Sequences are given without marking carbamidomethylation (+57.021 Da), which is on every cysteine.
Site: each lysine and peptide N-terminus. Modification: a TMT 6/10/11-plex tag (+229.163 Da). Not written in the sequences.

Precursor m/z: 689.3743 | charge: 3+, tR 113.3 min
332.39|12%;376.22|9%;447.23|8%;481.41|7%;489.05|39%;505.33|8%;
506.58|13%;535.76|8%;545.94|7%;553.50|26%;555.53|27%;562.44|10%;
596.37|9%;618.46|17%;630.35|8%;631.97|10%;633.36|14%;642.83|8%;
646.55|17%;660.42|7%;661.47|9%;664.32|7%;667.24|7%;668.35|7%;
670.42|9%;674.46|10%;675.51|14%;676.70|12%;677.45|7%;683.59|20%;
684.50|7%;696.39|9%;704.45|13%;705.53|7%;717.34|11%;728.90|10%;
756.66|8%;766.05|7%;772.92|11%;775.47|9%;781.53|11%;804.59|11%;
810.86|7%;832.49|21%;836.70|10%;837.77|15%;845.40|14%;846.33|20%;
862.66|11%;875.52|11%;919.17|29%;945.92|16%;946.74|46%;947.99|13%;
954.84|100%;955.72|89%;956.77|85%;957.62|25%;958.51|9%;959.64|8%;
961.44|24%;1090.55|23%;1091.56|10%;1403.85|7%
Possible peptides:
1) FQQAQEELAEMKR | confident
Modifications: only the fixed ones
Chemical formula: C84[13C]8H150N22[15N]2O27S
Monoisotopic mass: 2065.1032 Da
Precursor error: -1.0 ppm
Intensity explained: 31%
Backbone bonds with an ion: 8 of 12
From protein: Ankycorbin (RAI14, Q9P0K7)
Neutral mass: 2065.101 Da
Order taken from the database: F1-Q2, L8-E10, M11-K12
Annotated peaks:
946.74,b12++
489.05,y6++
553.50,y7++
961.44,b6
1090.55,b7
832.49,b5
683.59,precursor-H2O+++
845.40,y12++ or y5-H2O
633.36,b3
704.45,b4
332.39,y3++
781.53,y11++
717.34,y10++
1091.56,b7 iso1
775.47,y4-NH3
505.33,b2
545.94,b7++
1403.85,b10
481.41,b6++
705.53,b4 iso1

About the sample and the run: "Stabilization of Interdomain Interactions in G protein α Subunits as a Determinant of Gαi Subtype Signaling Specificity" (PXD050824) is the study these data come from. The sample was sourced from Homo sapiens. The proteins underwent trypsin digestion. Instrument: Orbitrap Fusion, CID. The fragment scans are low resolution (about ±0.5 m/z).